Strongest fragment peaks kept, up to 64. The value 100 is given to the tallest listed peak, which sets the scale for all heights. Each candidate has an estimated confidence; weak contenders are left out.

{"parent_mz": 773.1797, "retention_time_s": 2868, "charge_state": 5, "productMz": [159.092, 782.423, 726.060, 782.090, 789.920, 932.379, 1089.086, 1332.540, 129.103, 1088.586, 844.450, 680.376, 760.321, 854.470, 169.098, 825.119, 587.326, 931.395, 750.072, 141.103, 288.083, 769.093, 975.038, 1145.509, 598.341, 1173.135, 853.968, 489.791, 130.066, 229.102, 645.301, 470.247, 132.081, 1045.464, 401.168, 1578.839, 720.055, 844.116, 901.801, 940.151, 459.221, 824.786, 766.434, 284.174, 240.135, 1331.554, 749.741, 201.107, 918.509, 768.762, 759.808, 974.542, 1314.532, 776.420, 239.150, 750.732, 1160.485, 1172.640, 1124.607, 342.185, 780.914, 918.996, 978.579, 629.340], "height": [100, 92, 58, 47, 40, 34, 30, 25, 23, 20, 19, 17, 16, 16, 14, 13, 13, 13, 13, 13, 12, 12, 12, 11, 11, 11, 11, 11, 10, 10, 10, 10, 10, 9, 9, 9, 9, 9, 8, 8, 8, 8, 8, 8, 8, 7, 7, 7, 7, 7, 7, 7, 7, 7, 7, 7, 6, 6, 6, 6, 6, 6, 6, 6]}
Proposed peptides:
1) KQSDWN[Deamidated]GDLDGDWPAPMLQKPPYQDGLKPEGIHK (confidence 90%)
Elemental formula: C173H257N45O54S
Calculated mass: 3860.8468 Da
Protein: Calreticulin-3 (CALR3, Q96L12)
Position in protein: 239-272
Stretches of unproven order: K1-D4, G7-D8, G11-D12, P16-M17, L18-Q19, P21-D25, G26-K28, P29-I32, H33-K34
Peak identities: y2 at 284.174; y6 at 680.376; y9 at 978.579; y9^2 at 489.791; y14 at 1578.839; y14^2 at 789.920; y15^2 at 853.968; y17^2 at 974.542; y19^2 at 1088.586; y19^3 at 726.060; y20^3 at 749.741; y21^2 at 1172.640; y21^3 at 782.090; y22^3 at 844.116; b4 at 459.221; b5 at 645.301; b6 at 760.321; b8 at 932.379; b9 at 1045.464; b10 at 1160.485; b12 at 1332.540; b13^2 at 759.808; y1-H2O at 129.103; y14-H2O^2 at 780.914; b2-H2O at 239.150; b2-NH3 at 240.135; b12-H2O at 1314.532; int PA-CO at 141.103; int PA at 169.098; int PM-CO at 201.107; int PM at 229.102; int N[Deamidated]GD at 288.083; int PML at 342.185; int N[Deamidated]GDL at 401.168; int PMLQ at 470.247; int PMLQK at 598.341; Imm-W at 159.092; y20^3+i at 750.072; y21^3+i at 782.423; y22^3+i at 844.450; y15^2+i at 854.470; y17^2+i at 975.038; y19^2+i at 1089.086; y21^2+i at 1173.135

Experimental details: The sample originates from Homo sapiens. Method used for fragmentation: HCD.